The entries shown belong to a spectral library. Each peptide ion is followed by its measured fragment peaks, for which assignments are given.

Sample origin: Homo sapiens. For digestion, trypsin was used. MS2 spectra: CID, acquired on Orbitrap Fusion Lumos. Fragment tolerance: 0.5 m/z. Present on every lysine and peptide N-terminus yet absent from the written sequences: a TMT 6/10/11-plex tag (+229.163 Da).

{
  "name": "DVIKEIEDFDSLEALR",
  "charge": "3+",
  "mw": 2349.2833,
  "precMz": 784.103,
  "msms": [[345.17, 2, "b(1)"], [359.30, 2, "y(3)"], [376.32, 1], [444.07, 3, "b(2)"], [457.87, 3, "b(4)(2+)"], [475.37, 1], [491.86, 2], [508.37, 2], [522.45, 10, "b(5)(2+)"], [557.21, 1], [564.99, 2], [574.54, 1], [578.99, 7, "b(6)(2+)"], [629.49, 1], [643.51, 8, "b(7)(2+)"], [688.34, 13, "y(6)"], [689.36, 5, "y(6) isotope"], [695.03, 1], [701.02, 27, "b(8)(2+)"], [701.80, 3], [732.42, 2], [762.87, 2], [769.40, 1], [774.30, 2], [775.14, 1], [778.22, 3, "p-H2O(3+)"], [832.08, 24, "b(10)(2+)"], [833.02, 2], [834.78, 100], [836.05, 2], [861.24, 1], [866.50, 3, "b(11)-H2O(2+)"], [875.62, 5, "b(11)(2+)"], [887.28, 2], [897.71, 3], [920.24, 4], [923.27, 3], [932.26, 3], [950.43, 11, "y(8)"], [951.43, 5, "y(8) isotope"], [954.26, 3, "y(14)(2+)"], [982.51, 1], [996.73, 13, "b(13)(2+)"], [1003.74, 7, "y(15)(2+)"], [1023.32, 1], [1032.22, 6, "b(14)(2+)"], [1052.22, 2], [1061.26, 3], [1065.46, 4, "y(9)"], [1066.44, 2, "y(9) isotope"], [1088.44, 4, "b(15)(2+)"], [1089.18, 3], [1096.98, 7], [1097.75, 22], [1098.77, 7], [1152.36, 1], [1194.47, 3, "y(10)"], [1195.46, 2, "y(10) isotope"], [1202.30, 1], [1307.56, 3, "y(11)"], [1308.68, 1, "y(11) isotope"], [1436.62, 1, "y(12)"], [1505.79, 1], [1506.70, 1]]
}
Assignment confidence: near certain

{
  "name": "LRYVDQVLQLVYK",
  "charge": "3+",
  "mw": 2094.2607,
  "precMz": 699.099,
  "msms": [[248.17, 2], [376.29, 8], [438.74, 6], [535.99, 2], [538.23, 2], [539.40, 12, "y(2)"], [552.12, 3], [575.24, 3], [594.83, 3], [609.05, 6], [617.80, 2], [628.44, 2], [636.58, 2], [638.44, 6, "y(3)"], [642.39, 2], [649.89, 3], [652.90, 3], [656.31, 3], [657.60, 3], [658.82, 4], [660.03, 2], [661.43, 3], [663.23, 9], [664.15, 3], [665.74, 2], [666.88, 4], [671.46, 2], [672.88, 11, "b(9)(2+)"], [673.71, 5], [676.10, 2], [677.13, 5], [677.80, 4], [681.00, 11], [682.22, 2], [684.09, 3], [684.98, 4], [686.99, 3], [689.98, 5], [690.73, 3], [707.97, 100], [709.18, 3], [719.49, 2], [725.99, 5], [729.50, 16, "b(10)(2+)"], [736.52, 3], [751.53, 5, "y(4)"], [768.16, 3], [779.13, 12, "b(11)(2+)"], [780.88, 2], [800.40, 7], [801.06, 7], [806.11, 2], [806.77, 5], [826.92, 2], [840.57, 2], [841.61, 4], [860.47, 2], [862.72, 9, "y(5)-NH3"], [910.16, 4], [924.20, 2], [968.87, 3], [969.80, 3], [970.88, 4], [1104.75, 2]]
}
Assignment confidence: near certain

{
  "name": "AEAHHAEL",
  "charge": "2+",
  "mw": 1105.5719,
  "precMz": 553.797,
  "msms": [[201.09, 1], [209.14, 3], [320.05, 3], [338.10, 2], [366.24, 2], [374.24, 14], [379.13, 1], [388.27, 55, "b(5)(2+)"], [409.78, 6], [414.81, 4], [423.18, 1], [423.83, 72, "b(6)(2+)"], [430.22, 7, "b(2)"], [451.25, 2], [457.81, 2], [469.27, 16, "y(4)"], [470.20, 1, "y(4) isotope"], [474.33, 9], [479.22, 4], [487.63, 1], [488.35, 100, "b(7)(2+)"], [489.72, 1], [497.26, 7], [498.14, 1], [501.32, 7, "b(3)"], [518.25, 2], [530.84, 5], [532.36, 2], [535.87, 6], [541.23, 1], [542.44, 1], [544.82, 28, "p-H2O(2+)"], [546.37, 1], [547.97, 1], [571.40, 2], [606.34, 2], [610.36, 4, "a(4)"], [632.35, 2], [638.36, 51, "b(4)"], [639.47, 2, "b(4) isotope"], [677.35, 4, "y(6)"], [743.76, 1], [775.37, 7, "b(5)"], [846.46, 1, "b(6)"]]
}
Assignment confidence: near certain